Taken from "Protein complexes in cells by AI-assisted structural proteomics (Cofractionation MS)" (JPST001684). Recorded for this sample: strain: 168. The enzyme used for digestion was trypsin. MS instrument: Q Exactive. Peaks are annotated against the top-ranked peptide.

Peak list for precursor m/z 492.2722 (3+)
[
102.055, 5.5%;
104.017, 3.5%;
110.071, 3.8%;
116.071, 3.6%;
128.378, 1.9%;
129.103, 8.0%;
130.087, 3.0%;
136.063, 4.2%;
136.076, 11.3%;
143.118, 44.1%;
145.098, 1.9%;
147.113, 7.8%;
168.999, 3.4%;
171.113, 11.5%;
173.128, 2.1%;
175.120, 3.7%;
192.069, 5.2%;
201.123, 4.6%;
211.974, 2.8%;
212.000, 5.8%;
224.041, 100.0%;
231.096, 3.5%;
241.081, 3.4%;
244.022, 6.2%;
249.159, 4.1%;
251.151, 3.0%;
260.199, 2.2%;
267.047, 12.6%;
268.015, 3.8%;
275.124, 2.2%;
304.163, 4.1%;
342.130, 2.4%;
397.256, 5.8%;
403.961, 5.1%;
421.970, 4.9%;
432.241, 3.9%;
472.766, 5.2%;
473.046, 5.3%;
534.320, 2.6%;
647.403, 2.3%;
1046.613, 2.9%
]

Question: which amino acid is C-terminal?
K, that is, lysine.

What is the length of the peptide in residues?
13 residues long.

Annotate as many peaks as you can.
* 147.113 = y1+
* 260.199 = y2+
* 397.256 = y3+
* 534.320 = y4+
* 647.403 = y5+
* 1046.613 = y9+
* 171.113 = b2+
* 129.103 = y1-H2O+
* 130.087 = y1-NH3+
* 143.118 = a2+
* 102.055 = imm E
* 110.071 = imm H

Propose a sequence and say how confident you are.
AVEETANIIHHLK
Match probability: 99%

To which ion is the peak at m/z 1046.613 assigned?
At m/z 1046.613 the ion is y9+, which denotes the last 9 residues (TANIIHHLK), charge 1+.

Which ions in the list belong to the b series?
b2.

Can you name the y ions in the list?
y1, y2, y3, y4, y5 and y9.